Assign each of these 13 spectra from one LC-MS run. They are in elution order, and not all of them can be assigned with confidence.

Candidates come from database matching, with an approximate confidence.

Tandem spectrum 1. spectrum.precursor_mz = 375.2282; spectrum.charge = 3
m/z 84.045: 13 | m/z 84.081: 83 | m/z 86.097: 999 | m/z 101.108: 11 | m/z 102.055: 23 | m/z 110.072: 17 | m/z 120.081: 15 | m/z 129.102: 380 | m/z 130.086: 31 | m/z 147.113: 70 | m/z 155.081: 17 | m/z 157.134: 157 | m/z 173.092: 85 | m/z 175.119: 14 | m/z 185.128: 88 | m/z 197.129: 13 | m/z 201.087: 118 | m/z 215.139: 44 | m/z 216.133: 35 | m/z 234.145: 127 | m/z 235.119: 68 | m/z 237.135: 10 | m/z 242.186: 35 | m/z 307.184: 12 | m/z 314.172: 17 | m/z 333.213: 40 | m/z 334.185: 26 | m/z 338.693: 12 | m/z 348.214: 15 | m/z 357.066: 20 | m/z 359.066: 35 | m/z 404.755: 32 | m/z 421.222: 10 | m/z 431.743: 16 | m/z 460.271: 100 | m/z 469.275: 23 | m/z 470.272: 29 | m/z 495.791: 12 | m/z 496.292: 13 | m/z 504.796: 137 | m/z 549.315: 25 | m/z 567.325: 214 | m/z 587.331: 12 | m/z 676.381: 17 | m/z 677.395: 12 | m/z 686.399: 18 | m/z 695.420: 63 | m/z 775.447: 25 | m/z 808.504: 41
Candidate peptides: {"IAEIKPHVSK isolated at M+2": "very high, 99%"}
Fragment annotation:
84.05	imm(E-H2O)
84.08	imm(K-NH3)
86.10	imm(L/I)
101.11	imm(K)
102.06	imm(E)
110.07	imm(H)
129.10	y1-H2O
130.09	y1-NH3
147.11	y1
157.13	a2
173.09	internal-AE-CO
185.13	b2
201.09	internal-AE
216.13	y2-H2O
234.15	y2
235.12	internal-PH
237.14	internal-HV
242.19	internal-IK
314.17	b3
333.21	y3
334.19	internal-PHV
348.21	y6 2+
404.76	y7 2+
421.22	internal-PHVS
460.27	y8-H2O 2+
469.28	y8 2+
470.27	y4
495.79	y9-H2O 2+
496.29	y9-H2O 2+ M+1
504.80	y9 2+
549.32	y5-H2O
567.33	y5
695.42	y6
808.50	y7

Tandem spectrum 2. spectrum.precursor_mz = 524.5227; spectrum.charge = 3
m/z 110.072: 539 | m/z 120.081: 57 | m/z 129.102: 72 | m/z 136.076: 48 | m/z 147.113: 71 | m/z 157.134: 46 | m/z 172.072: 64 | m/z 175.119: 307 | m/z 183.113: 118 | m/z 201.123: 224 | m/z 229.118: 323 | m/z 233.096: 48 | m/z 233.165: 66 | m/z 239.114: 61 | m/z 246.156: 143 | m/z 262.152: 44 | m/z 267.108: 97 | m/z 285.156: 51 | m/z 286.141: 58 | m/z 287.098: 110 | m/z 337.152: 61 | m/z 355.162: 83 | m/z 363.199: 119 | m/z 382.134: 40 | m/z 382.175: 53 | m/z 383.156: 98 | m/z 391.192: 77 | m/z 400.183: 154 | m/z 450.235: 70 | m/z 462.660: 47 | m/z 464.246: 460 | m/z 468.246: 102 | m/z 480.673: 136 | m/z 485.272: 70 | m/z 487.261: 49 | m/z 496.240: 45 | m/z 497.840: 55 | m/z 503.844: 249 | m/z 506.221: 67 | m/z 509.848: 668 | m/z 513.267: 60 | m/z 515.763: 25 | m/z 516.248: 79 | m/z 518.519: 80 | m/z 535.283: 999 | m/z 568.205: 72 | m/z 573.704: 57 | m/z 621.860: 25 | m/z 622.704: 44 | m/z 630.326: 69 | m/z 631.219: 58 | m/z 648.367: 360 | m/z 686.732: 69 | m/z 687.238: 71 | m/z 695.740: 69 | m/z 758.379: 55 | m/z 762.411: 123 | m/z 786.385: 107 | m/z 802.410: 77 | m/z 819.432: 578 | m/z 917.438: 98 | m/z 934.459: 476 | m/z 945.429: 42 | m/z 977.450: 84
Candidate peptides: {"HEDADFTPDDSER + a calcium ion in place of two protons (+37.947 Da) (site open)": "low, 55%"}
Fragment annotation:
110.07	imm(H)
120.08	imm(F)
175.12	y1
239.11	a2
267.11	b2
382.13	b3
391.19	y3
506.22	y4
518.52	precursor-H2O 3+
568.21	b5

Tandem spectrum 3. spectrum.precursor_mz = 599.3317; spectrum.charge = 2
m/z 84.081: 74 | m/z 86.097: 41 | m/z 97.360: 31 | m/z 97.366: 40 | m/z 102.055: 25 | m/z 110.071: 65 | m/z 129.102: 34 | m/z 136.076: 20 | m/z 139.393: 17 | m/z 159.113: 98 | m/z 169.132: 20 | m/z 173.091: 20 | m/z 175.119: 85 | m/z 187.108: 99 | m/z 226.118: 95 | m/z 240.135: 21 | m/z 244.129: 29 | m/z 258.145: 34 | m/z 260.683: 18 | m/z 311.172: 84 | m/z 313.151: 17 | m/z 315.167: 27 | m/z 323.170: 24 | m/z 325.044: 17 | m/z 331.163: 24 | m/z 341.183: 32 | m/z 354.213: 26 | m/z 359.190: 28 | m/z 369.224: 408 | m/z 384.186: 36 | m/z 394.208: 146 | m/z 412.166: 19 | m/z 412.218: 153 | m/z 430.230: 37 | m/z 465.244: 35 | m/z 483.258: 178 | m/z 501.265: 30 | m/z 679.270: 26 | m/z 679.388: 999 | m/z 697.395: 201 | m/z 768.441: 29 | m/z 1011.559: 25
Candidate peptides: {"SVATAAP(ox)AAAPVR": "moderate, 65%", "SVATAAPAAAP(ox)VR": "very low, 5%"}
Fragment annotation, assuming the first:
159.11	a2
175.12	y1
187.11	b2
226.12	internal-ATA-H2O
240.14	b3-H2O
244.13	internal-ATA
258.15	b3
311.17	internal-AAAP
315.17	internal-ATAA
341.18	b4-H2O
354.21	y3-NH3
359.19	b4
412.22	b5-H2O
430.23	b5
483.26	b6-H2O
501.27	b6
697.40	y7
768.44	y8
1011.56	y11

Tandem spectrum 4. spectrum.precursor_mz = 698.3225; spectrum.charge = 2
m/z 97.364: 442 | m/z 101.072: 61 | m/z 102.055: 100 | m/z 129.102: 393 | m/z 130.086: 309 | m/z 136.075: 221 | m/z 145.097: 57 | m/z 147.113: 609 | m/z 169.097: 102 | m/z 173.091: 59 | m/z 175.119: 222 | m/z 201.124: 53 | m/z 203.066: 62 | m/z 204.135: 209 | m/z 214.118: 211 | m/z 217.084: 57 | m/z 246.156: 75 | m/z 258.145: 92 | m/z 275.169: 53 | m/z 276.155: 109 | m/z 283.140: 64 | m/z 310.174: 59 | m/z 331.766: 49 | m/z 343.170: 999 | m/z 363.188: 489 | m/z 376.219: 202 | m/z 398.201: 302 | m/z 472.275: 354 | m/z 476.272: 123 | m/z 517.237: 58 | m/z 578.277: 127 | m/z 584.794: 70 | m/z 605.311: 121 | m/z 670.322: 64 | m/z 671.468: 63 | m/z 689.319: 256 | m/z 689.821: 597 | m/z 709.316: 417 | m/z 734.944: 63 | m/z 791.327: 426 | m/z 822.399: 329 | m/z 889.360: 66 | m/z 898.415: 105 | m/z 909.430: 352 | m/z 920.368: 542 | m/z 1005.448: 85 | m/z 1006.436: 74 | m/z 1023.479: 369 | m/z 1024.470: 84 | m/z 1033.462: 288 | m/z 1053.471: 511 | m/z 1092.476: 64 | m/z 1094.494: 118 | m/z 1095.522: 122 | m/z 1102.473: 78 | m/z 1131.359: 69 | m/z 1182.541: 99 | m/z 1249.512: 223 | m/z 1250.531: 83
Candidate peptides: {"RAN(deam)GEFDELSEK": "high, 90%"}
Fragment annotation:
102.06	imm(E)
129.10	y1-H2O
130.09	y1-NH3
147.11	y1
201.12	internal-LS
217.08	internal-SE
258.15	y2-H2O
276.16	y2
343.17	b3
363.19	y3
476.27	y4
517.24	b9 2+
605.31	y5
689.32	precursor-H2O 2+
689.82	precursor-NH3 2+
791.33	b7
920.37	b8
1033.46	b9
1053.47	y9
1102.47	b10-H2O
1249.51	b11

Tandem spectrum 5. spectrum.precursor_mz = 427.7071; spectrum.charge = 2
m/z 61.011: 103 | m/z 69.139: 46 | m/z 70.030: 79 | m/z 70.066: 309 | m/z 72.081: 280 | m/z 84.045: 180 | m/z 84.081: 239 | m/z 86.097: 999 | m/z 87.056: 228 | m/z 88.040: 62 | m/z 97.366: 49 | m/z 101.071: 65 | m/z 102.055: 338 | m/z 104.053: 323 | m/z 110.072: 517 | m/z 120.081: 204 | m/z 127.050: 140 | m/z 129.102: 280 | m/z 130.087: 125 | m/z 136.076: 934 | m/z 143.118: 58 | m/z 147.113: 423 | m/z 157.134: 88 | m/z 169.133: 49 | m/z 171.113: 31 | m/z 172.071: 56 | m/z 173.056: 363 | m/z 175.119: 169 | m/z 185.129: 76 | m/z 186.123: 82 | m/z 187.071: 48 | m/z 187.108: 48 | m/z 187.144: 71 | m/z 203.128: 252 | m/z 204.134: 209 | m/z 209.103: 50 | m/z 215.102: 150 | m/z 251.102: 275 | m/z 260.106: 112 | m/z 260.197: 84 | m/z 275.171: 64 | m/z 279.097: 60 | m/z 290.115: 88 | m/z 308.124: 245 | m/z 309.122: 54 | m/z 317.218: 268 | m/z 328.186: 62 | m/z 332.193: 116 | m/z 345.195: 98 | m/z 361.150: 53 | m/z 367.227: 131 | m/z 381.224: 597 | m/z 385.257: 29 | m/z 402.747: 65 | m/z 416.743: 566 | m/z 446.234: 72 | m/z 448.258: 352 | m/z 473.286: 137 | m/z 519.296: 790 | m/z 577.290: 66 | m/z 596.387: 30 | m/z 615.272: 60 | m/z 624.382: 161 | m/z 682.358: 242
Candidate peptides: {"GN(deam)YAMGLK": "very high, 98%"}
Fragment annotation:
84.08	imm(K-NH3)
86.10	imm(L/I)
104.05	imm(M)
129.10	y1-H2O
130.09	y1-NH3
136.08	imm(Y)
143.12	internal-GL-CO
147.11	y1
171.11	internal-GL
173.06	b2
251.10	internal-N(deam)Y-CO
260.11	internal-AMG
260.20	y2
279.10	internal-N(deam)Y
308.12	a3
317.22	y3
448.26	y4
519.30	y5
682.36	y6

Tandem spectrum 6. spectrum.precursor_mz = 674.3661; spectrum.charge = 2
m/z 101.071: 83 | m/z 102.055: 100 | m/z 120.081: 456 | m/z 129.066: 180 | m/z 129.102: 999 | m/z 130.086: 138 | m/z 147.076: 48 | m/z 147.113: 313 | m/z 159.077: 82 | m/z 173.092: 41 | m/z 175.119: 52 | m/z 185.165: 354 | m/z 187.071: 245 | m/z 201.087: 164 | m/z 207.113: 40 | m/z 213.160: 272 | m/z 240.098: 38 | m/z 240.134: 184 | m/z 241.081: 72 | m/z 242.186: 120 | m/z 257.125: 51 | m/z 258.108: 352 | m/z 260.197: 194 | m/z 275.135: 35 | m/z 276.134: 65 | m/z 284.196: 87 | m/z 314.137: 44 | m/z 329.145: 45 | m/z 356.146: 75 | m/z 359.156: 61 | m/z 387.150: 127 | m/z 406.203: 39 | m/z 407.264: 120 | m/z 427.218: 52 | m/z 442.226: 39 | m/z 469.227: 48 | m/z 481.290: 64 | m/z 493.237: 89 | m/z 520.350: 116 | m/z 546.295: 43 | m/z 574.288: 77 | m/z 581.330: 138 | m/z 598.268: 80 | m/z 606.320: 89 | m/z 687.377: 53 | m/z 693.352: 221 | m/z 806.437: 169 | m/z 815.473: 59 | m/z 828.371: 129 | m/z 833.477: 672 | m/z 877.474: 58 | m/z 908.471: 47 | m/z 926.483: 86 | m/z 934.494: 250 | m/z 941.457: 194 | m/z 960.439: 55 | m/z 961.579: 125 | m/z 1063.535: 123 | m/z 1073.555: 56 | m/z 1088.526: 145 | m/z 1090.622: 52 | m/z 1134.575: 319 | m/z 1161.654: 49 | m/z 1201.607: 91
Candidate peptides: {"LVAEGALSLSSSGR isolated at M+1": "very high, 99%"}
Fragment annotation:
102.06	imm(E)
175.12	y1
185.17	a2
213.16	b2
284.20	b3
329.15	internal-AEGA
406.20	y4
493.24	y5
606.32	y6
693.35	y7
806.44	y8
877.47	y9
934.49	y10
1063.54	y11
1134.58	y12
Probable co-eluting peptide: GEAEKPTDIFLK, charge 2, m/z 674.36; its peaks: y1 147.11, b2 187.07, b3 258.11, y2 260.20, b4 387.15, y3 407.26, y4 520.35, b8 828.37, y7 833.48, b9 941.46, b10 1088.53, y10 1161.65, b11 1201.61

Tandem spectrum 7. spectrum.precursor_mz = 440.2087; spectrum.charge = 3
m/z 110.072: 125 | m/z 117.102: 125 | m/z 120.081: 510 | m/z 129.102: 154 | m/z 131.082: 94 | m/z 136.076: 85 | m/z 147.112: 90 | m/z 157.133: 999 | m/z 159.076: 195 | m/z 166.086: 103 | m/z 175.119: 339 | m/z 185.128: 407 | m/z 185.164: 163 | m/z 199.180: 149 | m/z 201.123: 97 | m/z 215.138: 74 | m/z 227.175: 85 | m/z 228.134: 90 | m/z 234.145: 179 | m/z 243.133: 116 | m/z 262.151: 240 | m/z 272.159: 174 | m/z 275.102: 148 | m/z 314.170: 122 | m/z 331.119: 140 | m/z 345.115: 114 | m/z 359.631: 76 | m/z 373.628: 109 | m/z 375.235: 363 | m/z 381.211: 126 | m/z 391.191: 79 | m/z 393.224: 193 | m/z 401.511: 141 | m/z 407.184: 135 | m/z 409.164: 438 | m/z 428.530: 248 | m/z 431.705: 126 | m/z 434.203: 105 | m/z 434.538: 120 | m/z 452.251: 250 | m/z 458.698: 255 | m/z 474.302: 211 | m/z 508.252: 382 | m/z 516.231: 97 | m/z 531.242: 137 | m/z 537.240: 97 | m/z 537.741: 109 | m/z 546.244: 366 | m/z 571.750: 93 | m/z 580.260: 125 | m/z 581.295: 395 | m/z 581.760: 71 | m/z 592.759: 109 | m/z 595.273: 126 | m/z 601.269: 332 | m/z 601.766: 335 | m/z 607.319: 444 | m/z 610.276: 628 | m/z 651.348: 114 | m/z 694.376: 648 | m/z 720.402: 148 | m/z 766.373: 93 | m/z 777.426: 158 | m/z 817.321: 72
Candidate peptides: {"VQMYEGVVISR, carrying a calcium ion in place of two protons (+37.947 Da) at an undetermined site": "high, 90%"}
Fragment annotation:
136.08	imm(Y)
175.12	y1
228.13	b2
262.15	y2
375.24	y3
407.18	y10 3+
434.20	precursor-H2O 3+
434.54	precursor-NH3 3+
474.30	y4
537.24	y9-H2O 2+
537.74	y9-H2O 2+ M+1
546.24	y9 2+
601.27	y10-H2O 2+
601.77	y10-NH3 2+
610.28	y10 2+

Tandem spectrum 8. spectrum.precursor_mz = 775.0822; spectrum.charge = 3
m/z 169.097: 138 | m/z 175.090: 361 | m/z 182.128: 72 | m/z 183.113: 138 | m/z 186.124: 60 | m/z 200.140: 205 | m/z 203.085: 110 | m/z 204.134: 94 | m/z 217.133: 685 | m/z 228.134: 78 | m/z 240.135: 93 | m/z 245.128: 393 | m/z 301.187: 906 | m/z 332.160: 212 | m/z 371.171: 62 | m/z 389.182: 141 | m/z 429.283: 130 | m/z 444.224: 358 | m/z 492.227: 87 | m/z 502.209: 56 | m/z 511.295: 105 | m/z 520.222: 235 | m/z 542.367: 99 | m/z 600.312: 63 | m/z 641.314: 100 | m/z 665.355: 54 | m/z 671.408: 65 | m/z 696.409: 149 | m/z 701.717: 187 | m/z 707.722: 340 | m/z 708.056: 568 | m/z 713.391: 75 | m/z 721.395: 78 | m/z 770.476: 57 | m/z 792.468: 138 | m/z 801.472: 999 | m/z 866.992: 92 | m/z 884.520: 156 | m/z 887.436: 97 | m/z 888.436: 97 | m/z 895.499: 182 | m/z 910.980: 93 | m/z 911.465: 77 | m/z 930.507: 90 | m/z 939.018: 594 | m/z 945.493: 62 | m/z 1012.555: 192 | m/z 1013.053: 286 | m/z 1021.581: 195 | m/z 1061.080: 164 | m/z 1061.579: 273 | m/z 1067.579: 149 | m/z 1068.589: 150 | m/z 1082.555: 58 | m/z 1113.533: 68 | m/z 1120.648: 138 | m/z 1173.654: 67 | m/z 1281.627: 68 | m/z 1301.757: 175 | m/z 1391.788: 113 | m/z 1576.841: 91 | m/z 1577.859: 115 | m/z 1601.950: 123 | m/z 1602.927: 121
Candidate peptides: {"AMPFSGMPIGTIVHNVELKPGK": "very high, 99%"}
Fragment annotation:
175.09	a2
186.12	y2-H2O
203.09	b2
204.13	y2
217.13	internal-PF-CO
245.13	internal-PF
301.19	y3
332.16	internal-PFS
389.18	internal-PFSG
429.28	y4
511.30	y9 2+
520.22	internal-PFSGM
542.37	y5
671.41	y6
696.41	y13 2+
707.72	y20 3+
708.06	y20 3+ M+1
770.48	y7
792.47	y15-H2O 2+
801.47	y15 2+
866.99	y16 2+
884.52	y8
895.50	y17 2+
930.51	y18-NH3 2+
939.02	y18 2+
1012.56	y19 2+
1013.05	y19 2+ M+1
1021.58	y9
1061.08	y20 2+
1061.58	y20 2+ M+1
1120.65	y10
1391.79	y13
1601.95	y15

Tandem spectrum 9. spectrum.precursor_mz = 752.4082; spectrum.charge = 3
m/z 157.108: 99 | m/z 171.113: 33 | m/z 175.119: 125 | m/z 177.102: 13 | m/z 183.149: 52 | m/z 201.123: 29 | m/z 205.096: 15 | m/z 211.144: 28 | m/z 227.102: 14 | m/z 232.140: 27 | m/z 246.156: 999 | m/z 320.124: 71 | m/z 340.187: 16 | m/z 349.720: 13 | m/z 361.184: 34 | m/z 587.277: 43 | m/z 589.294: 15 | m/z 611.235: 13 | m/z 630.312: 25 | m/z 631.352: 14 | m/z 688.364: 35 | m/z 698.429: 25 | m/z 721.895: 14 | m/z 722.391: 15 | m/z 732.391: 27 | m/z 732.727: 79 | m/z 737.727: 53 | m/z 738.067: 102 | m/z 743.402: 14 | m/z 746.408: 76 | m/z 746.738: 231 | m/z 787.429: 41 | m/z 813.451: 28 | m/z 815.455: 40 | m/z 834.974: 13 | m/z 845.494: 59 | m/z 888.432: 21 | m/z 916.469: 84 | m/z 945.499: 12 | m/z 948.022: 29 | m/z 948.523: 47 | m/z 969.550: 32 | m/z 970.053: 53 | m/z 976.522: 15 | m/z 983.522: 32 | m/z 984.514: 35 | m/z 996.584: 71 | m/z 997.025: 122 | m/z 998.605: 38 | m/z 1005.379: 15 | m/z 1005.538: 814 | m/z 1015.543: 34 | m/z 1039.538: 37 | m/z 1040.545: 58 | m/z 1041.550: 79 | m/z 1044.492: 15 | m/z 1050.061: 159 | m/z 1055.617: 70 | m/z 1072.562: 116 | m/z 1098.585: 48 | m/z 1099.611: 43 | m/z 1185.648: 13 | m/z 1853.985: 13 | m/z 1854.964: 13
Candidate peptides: {"RPIIFALANPTPEILPEDAR with a sodium ion in place of a proton (+21.982 Da); the site is not settled": "low, 40%"}
Fragment annotation:
157.11	y1-H2O
175.12	y1
183.15	internal-PI-CO
211.14	internal-PI
227.10	internal-PE
246.16	y2
340.19	internal-LPE
349.72	b6 2+
361.18	y3
587.28	y5
630.31	y11 2+
698.43	b6
721.90	b13 2+
722.39	b13 2+ M+1
746.41	precursor-H2O 3+
746.74	precursor-NH3 3+
813.45	y7
834.97	b15 2+
948.02	b17 2+
948.52	b17 2+ M+1
997.03	b18-NH3 2+
1005.54	b18 2+
1041.55	y19-NH3 2+
1044.49	y9-NH3
1050.06	y19 2+

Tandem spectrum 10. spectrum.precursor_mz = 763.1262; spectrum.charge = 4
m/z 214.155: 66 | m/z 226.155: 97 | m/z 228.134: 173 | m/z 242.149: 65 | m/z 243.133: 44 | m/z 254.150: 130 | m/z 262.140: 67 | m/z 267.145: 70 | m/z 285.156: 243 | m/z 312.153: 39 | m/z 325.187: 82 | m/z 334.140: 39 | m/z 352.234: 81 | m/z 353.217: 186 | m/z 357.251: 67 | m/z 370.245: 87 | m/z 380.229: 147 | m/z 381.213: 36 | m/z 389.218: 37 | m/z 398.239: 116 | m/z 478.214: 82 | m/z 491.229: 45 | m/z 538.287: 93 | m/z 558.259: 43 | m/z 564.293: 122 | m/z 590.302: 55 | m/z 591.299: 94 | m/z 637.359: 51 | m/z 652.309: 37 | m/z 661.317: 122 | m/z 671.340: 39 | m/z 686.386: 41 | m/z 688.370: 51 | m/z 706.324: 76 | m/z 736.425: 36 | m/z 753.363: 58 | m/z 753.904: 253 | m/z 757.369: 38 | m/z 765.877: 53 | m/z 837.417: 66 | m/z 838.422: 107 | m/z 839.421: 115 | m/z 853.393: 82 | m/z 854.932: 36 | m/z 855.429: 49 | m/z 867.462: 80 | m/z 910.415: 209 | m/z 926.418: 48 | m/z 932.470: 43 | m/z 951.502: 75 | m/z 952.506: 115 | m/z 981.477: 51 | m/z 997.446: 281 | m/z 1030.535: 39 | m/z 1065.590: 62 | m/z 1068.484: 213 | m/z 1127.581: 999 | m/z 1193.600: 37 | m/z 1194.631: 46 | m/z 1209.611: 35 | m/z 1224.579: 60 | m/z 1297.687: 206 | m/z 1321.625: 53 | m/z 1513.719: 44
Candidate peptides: {"QLFEGLLNEDDKGAPVPGVASGFDLSEDK isolated at M+2": "very high, 98%"}
Fragment annotation:
214.16	a2
228.13	internal-GVA
242.15	b2
254.15	internal-VPG
262.14	y2
325.19	internal-GAPV
334.14	internal-FEG
353.22	internal-VPGV
389.22	b3
398.24	internal-GLLN
478.21	y4
558.26	b5-NH3
591.30	y5
652.31	y13-H2O 2+
661.32	y13 2+
671.34	b6-NH3
688.37	b6
706.32	y6
757.37	b14-NH3 2+
765.88	b14 2+
853.39	y7
854.93	b16-H2O 2+
855.43	b16-NH3 2+
910.42	y8
997.45	y9
1068.48	y10
1224.58	y12
1321.63	y13
1513.72	b14-NH3

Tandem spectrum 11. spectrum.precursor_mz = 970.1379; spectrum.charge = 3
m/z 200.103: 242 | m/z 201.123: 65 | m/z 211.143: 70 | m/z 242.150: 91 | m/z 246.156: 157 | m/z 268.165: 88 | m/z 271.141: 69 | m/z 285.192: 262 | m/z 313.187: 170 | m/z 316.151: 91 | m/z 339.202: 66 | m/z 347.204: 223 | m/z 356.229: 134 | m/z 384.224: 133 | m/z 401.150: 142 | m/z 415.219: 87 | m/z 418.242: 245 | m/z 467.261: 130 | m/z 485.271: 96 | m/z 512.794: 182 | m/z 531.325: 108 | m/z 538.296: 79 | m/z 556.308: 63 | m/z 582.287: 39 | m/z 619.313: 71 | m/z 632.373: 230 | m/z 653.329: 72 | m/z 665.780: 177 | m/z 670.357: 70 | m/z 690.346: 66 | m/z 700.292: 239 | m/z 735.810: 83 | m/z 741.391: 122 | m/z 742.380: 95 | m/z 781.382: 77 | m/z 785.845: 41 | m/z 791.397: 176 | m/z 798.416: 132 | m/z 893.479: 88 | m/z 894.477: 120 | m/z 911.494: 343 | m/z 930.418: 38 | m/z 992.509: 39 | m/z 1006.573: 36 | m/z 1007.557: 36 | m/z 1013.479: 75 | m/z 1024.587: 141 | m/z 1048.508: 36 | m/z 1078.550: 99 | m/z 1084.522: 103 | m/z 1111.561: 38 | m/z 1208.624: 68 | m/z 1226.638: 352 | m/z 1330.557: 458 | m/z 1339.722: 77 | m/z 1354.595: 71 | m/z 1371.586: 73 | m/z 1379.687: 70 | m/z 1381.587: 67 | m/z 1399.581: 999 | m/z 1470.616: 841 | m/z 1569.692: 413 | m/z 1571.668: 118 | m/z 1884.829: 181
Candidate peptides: no confident match

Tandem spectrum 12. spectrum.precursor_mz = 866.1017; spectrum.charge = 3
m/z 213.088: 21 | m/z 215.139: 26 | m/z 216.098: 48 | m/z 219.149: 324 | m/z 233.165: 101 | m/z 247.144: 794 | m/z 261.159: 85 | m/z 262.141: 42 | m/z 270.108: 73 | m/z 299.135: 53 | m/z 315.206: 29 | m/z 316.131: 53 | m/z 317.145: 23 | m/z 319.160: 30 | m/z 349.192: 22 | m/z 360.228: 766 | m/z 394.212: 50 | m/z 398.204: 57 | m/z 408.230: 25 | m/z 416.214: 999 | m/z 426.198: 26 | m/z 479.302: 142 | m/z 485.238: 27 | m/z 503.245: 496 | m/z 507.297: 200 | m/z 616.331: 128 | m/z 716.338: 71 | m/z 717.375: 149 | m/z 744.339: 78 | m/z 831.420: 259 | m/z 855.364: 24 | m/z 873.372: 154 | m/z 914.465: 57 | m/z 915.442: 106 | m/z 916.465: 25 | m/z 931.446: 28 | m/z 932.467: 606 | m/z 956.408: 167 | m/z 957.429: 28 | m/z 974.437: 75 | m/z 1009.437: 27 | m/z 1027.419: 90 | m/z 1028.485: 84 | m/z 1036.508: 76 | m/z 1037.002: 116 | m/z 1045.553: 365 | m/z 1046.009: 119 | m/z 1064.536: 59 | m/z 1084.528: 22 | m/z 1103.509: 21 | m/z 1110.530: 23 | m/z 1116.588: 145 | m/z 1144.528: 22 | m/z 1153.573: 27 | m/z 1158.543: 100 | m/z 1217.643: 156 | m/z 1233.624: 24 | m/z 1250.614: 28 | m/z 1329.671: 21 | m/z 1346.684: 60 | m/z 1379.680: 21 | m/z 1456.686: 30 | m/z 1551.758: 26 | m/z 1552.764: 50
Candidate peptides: {"VFLFPSTGTGGWETAITNTLSPGDK": "very high, 99%"}
Fragment annotation:
215.14	internal-IT
216.10	internal-TN
219.15	a2
233.17	internal-FL-CO
247.14	b2
261.16	internal-FL
262.14	y2
270.11	internal-PGD
299.14	internal-TNT-H2O
316.13	internal-WE
317.15	internal-TNT
319.16	y3
360.23	b3
398.20	y4-H2O
408.23	internal-FLF
416.21	y4
479.30	a4
485.24	y5-H2O
503.25	y5
507.30	b4
616.33	y6
717.38	y7
831.42	y8
914.47	y9-H2O
915.44	y9-NH3
932.47	y9
1036.51	y21-H2O 2+
1037.00	y21-NH3 2+
1045.55	y10
1064.54	b11
1110.53	y22-NH3 2+
1116.59	y11
1217.64	y12
1250.61	b12
1329.67	y13-NH3
1346.68	y13
1379.68	b13
1551.76	b15

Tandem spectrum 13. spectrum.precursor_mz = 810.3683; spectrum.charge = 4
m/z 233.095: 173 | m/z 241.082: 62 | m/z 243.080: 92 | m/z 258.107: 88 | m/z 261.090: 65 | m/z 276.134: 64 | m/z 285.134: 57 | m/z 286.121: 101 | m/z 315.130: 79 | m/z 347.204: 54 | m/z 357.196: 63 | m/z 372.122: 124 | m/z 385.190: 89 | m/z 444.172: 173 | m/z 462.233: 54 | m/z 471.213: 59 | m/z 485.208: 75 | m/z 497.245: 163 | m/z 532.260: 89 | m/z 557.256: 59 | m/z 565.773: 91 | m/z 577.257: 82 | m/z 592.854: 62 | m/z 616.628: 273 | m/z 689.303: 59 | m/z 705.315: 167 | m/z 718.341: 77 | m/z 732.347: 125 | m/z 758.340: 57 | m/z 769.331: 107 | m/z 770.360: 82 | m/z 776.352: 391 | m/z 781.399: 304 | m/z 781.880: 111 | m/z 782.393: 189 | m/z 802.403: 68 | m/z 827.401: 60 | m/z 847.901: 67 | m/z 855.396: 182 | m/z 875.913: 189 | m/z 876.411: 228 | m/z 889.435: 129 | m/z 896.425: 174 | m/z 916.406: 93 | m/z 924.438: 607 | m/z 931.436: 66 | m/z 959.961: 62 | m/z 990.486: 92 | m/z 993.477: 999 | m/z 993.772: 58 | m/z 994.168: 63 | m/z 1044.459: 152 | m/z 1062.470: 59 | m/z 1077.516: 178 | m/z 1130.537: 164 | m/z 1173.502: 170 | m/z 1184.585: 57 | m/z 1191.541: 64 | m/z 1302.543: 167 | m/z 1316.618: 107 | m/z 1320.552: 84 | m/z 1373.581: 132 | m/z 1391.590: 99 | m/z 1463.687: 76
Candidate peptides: {"EMELFHFQEEAPGMVFWHPN(deam)GWSIYR": "high, 90%"}
Fragment annotation:
233.10	a2
243.08	b2-H2O
258.11	internal-QE
261.09	b2
276.13	internal-FQ
285.13	internal-FH
286.12	internal-PGM
372.12	b3-H2O
385.19	internal-PGMV
471.21	internal-FWH
485.21	b4-H2O
497.25	y8 2+
532.26	internal-PGMVF
557.26	y9-NH3 2+
565.77	y9 2+
616.63	y15 3+
718.34	internal-PGMVFW
732.35	y11 2+
769.33	b6-H2O
781.40	y6
781.88	y12 2+
875.91	y14 2+
876.41	y14 2+ M+1
896.43	y7
916.41	b7-H2O
924.44	y15 2+
959.96	y16 2+
993.48	y8
1044.46	b8-H2O
1062.47	b8
1130.54	y9
1173.50	b9-H2O
1302.54	b10-H2O
1316.62	y10
1320.55	b10
1373.58	b11-H2O
1391.59	b11
1463.69	y11

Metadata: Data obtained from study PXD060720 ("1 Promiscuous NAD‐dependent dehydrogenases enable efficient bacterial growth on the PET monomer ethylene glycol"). Organism of origin: Paracoccus denitrificans SD1. Sample conditions: material: cells. The digestion used trypsin. For these measurements the instrument was Orbitrap Exploris 480 and fragmentation was done by HCD.